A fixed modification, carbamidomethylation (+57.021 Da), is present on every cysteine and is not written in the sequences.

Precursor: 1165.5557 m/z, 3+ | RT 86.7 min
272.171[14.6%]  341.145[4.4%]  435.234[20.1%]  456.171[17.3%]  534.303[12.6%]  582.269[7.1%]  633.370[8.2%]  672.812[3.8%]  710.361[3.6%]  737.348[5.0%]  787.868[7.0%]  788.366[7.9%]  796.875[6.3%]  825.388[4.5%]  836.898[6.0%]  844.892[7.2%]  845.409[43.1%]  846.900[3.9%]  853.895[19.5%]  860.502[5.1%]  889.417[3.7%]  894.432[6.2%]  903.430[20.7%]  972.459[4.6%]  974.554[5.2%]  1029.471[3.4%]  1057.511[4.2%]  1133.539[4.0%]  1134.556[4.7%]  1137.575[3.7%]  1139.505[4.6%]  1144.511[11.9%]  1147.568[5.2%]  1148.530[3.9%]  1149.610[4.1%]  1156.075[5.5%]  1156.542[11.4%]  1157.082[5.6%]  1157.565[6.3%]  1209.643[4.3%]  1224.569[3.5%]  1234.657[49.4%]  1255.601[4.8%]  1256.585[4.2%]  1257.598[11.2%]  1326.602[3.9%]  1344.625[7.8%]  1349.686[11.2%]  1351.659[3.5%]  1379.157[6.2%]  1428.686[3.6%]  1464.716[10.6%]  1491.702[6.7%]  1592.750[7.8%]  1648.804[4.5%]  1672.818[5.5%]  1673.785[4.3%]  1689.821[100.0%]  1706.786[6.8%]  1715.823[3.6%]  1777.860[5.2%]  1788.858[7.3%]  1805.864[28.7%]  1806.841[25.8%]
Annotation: no assignments
ID: no reliable match

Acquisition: organism=Mus musculus. Sample details: strain: C57BL/6; material: jejunum enterocytes. Digestion enzyme: trypsin. MS/MS fragmentation: HCD.